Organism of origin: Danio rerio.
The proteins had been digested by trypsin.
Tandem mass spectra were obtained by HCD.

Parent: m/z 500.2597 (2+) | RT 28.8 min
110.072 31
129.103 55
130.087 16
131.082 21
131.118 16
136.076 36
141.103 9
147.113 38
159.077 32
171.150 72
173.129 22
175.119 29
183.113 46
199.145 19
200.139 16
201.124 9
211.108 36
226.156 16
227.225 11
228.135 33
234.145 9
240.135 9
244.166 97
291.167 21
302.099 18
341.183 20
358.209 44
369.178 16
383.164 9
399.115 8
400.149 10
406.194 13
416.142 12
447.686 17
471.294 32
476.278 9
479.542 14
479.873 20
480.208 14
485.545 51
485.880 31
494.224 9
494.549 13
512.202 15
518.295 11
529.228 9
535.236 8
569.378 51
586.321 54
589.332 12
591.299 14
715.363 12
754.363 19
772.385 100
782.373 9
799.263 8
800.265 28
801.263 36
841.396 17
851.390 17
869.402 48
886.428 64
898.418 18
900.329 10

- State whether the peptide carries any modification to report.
  No modifications to list.

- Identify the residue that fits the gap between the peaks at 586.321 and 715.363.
  A gap of 129.042 fits glutamate (E), residue mass 129.043.

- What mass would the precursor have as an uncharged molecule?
  998.505 Da [(m/z − 1.00728) × 2].

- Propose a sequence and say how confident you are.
  LNGEDINPK, firm

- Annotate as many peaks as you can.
  * 129.103 = y1-H2O
* 130.087 = y1-NH3
* 147.113 = y1
* 200.139 = a2
* 211.108 = b2-NH3
* 226.156 = y2-H2O
* 228.135 = b2
* 244.166 = y2
* 302.099 = internal GED
* 341.183 = y3-NH3
* 358.209 = y3
* 416.142 = internal NGED
* 471.294 = y4
* 512.202 = b5-NH3
* 529.228 = b5
* 586.321 = y5
* 715.363 = y6
* 772.385 = y7
* 869.402 = y8-NH3
* 886.428 = y8

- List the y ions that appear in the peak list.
  y1, y2, y3, y4, y5, y6, y7 and y8.

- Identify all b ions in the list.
  b2 and b5.